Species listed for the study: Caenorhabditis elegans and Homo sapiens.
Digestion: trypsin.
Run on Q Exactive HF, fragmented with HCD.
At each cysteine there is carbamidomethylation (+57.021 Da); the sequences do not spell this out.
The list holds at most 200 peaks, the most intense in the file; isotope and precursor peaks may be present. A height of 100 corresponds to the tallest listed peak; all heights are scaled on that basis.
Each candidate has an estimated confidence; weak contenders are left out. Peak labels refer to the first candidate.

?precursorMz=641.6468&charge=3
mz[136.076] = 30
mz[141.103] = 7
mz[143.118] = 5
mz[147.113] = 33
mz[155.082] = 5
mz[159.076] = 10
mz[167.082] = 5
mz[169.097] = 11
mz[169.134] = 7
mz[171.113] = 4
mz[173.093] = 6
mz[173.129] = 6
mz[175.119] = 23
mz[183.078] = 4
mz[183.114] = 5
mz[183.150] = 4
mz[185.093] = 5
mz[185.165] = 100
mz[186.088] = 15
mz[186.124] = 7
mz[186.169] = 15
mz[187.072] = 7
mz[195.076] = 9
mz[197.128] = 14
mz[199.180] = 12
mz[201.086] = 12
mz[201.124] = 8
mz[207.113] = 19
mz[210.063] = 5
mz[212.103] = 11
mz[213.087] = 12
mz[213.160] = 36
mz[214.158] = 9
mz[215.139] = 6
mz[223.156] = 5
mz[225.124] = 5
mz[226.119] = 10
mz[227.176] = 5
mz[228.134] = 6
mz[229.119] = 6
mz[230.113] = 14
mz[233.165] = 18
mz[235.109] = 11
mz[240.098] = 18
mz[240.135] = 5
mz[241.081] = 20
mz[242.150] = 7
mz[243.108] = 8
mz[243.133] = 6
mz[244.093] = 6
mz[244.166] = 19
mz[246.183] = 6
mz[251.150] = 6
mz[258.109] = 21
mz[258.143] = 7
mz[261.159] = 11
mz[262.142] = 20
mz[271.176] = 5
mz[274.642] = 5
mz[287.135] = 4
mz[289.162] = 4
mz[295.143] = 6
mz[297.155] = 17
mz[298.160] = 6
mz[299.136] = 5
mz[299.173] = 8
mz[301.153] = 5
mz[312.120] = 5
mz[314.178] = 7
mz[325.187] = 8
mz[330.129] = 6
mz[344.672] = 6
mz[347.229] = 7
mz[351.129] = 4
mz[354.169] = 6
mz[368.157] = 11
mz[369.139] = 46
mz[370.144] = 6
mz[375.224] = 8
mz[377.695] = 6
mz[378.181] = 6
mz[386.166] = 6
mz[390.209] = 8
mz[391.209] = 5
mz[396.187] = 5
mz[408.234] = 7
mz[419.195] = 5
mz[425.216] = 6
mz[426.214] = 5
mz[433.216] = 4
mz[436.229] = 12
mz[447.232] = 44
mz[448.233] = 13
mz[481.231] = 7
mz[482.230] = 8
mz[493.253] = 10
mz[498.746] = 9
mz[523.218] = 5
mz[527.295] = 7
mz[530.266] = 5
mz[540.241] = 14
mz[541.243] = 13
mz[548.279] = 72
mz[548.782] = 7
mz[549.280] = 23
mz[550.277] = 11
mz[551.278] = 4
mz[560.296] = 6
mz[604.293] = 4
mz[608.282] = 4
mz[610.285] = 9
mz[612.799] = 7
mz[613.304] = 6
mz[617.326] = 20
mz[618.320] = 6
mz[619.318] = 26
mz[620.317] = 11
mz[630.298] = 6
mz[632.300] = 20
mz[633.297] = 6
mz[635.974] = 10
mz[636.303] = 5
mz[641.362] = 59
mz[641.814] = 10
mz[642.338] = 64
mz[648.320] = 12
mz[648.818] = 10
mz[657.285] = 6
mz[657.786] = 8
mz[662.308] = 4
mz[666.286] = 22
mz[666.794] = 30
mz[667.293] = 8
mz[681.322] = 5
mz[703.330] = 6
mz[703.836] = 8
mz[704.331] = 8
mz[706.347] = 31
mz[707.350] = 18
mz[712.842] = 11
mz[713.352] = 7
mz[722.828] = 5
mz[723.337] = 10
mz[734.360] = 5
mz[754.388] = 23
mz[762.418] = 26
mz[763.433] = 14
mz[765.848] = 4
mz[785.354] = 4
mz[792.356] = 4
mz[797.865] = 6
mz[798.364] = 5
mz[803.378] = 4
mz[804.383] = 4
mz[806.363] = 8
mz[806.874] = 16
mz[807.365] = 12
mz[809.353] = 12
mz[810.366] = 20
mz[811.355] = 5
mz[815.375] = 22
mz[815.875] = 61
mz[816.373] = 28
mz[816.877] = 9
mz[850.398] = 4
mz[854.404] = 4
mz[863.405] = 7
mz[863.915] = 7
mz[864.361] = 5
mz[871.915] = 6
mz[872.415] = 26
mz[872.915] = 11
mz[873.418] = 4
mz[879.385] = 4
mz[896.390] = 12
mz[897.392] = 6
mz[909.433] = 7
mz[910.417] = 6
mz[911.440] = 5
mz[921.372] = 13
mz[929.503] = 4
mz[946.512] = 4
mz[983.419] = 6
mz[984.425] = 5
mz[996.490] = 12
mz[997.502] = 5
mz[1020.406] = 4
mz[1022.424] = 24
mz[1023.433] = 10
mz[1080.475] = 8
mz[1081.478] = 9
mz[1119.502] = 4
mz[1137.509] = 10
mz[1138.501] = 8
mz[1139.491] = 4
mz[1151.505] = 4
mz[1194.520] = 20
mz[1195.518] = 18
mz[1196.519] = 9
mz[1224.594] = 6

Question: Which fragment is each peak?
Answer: {"548.28": "y10²⁺", "369.14": "b3-NH3", "147.11": "y1", "754.39": "y7", "258.11": "b2", "617.33": "y6", "262.14": "y2", "810.37": "b7-H2O", "241.08": "b2-NH3", "240.10": "b2-H2O", "230.11": "a2", "996.49": "y9", "648.32": "y12²⁺", "368.16": "b3-H2O", "712.84": "y13²⁺", "648.82": "y12²⁺ M+1", "635.97": "parent-NH3³⁺", "498.75": "y9²⁺", "610.29": "b5-H2O", "299.17": "internal GQI", "243.11": "internal GGQ", "703.84": "y13-H2O²⁺", "482.23": "b4-NH3", "375.22": "y3", "612.80": "y11²⁺", "909.43": "b8-H2O", "548.78": "y10²⁺ M+1", "330.13": "internal EAE", "386.17": "b3", "1224.59": "y11", "613.30": "y11²⁺ M+1", "910.42": "b8-NH3", "377.70": "y7²⁺", "370.14": "b3-NH3 M+1", "312.12": "internal EAE-H2O", "681.32": "b6-H2O", "811.36": "b7-NH3", "997.50": "y9 M+1", "636.30": "parent-NH3³⁺ M+1", "765.85": "b14-H2O²⁺", "433.22": "y8-NH3²⁺", "604.29": "y11-NH3²⁺"}

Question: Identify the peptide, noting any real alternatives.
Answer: QEQLEAEVNQHGGQIDK (high)

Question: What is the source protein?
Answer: Spectrin beta chain (sma-1, G5EFW3, Caenorhabditis elegans), residues 1705 to 1721.

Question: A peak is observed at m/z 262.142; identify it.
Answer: At m/z 262.142: y2, corresponding to the last 2 residues (DK), charge 1+.